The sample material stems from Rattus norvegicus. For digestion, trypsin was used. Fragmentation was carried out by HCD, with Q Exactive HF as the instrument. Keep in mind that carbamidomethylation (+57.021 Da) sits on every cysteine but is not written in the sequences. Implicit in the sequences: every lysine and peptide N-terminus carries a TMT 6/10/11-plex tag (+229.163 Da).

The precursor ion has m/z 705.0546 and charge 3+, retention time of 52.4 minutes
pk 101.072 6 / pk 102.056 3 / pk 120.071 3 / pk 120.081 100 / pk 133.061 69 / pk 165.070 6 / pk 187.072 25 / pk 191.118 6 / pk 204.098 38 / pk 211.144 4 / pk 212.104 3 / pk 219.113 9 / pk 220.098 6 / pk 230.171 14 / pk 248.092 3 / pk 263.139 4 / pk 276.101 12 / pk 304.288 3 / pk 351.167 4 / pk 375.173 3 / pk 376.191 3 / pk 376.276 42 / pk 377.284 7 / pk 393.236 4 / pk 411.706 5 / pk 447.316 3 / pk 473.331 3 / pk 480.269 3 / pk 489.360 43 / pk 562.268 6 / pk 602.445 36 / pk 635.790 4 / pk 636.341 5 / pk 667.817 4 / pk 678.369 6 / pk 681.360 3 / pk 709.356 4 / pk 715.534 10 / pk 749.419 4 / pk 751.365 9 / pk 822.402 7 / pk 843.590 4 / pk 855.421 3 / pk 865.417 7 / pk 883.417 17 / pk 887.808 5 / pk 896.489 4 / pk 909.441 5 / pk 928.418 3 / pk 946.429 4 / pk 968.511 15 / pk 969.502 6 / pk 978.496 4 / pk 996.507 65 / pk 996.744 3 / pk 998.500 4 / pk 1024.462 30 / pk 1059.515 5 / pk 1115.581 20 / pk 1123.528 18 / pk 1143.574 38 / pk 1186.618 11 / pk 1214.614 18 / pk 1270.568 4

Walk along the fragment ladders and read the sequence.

The precursor has m/z 705.0546 and charge 3+, which gives a neutral mass of 2112.142 Da.

The y ions, taken from the C-terminus, build up from water plus a proton (19.018):
y1 376.276: +357.258 = K(+229.16)
y2 489.360: +113.084 = L/I
y3 602.445: +113.085 = L/I
y4 715.534: +113.089 = L/I
y5 843.590: +128.056 = Q
The whole peptide (MH+) lies 1269.56 above the last y ion, matching a gap, not read here

b series from the N-terminal end, starting value H+ (1.007):
b ion 636.341: +635.334 = a gap, not read here
b ion 751.365: +115.024 = D
b ion 822.402: +71.037 = A
b ion 909.441: +87.039 = S
b ion 1024.462: +115.021 = D
b ion 1123.528: +99.066 = V
b ion 1270.568: +147.040 = M(+15.99)

Partial sequence: [gap 635.334]DASDVM[Oxidation]QLLLK. L = Leu or Ile.

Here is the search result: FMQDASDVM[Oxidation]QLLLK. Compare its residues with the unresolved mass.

635.334 Da is [TMT6plex]-FMQ, whose residues add up to 635.330.
Peptide mass: 2112.136 Da (calculated).

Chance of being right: 99%
Ions assigned:
imm(Q): 101.072
imm(F): 120.081
intact tag: 230.171
int VM[Oxidation]Q: 375.173
y1: 376.276
y2: 489.360
y3: 602.445
b3: 636.341
y4: 715.534
b4: 751.365
b5: 822.402
y5: 843.590
b6: 909.441
b7: 1024.462
b8: 1123.528
b9: 1270.568